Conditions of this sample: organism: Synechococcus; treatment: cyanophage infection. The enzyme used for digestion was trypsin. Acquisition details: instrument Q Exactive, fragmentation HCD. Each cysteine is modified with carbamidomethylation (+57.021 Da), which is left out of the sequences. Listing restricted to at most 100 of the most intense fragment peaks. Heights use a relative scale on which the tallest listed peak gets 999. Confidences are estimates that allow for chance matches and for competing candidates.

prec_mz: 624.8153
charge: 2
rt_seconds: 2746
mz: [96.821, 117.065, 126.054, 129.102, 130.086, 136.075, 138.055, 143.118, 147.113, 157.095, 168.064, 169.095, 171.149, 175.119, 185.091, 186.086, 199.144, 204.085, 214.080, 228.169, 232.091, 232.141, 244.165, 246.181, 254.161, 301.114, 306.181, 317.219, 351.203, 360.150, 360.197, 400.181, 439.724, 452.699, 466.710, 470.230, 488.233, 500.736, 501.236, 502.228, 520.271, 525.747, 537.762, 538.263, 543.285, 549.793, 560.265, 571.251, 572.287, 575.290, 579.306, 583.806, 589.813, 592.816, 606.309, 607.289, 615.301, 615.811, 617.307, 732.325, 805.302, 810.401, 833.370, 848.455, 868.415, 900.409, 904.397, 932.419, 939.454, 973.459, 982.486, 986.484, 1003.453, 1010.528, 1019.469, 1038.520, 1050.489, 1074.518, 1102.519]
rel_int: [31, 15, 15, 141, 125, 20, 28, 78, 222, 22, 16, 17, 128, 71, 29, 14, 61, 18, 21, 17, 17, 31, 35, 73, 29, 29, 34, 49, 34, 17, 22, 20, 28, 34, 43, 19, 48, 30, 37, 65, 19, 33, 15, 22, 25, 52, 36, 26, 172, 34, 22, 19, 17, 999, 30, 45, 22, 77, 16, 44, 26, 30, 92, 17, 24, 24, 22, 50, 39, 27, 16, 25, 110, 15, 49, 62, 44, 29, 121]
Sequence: VVGDREM[+15.9949]EAVK [99%]
Modifications: oxidation on M7
Formula: C51H89N15O19S
Calculated mass: 1247.6180 Da
Explained intensity: 60%
Bonds covered: 5 of 10
Observed mass: 1247.616 Da
Peak assignments: 129.102 is y1-H2O, 130.086 is y1-NH3, 147.113 is y1, 171.149 is a2, 199.144 is b2, 228.169 is a3, 246.181 is y2, 317.219 is y3, 439.724 is y7++, 466.710 is b8++, 488.233 is y8-H2O++, 502.228 is b9++, 525.747 is y9++, 592.816 is parent-CH4SO++, 615.811 is parent-H2O++, 868.415 is b8-CH4SO, 932.419 is b8, 939.454 is b9-CH4SO, 986.484 is y9-CH4SO, 1003.453 is b9, 1038.520 is b10-CH4SO, 1050.489 is y9, 1074.518 is a10, 1102.519 is b10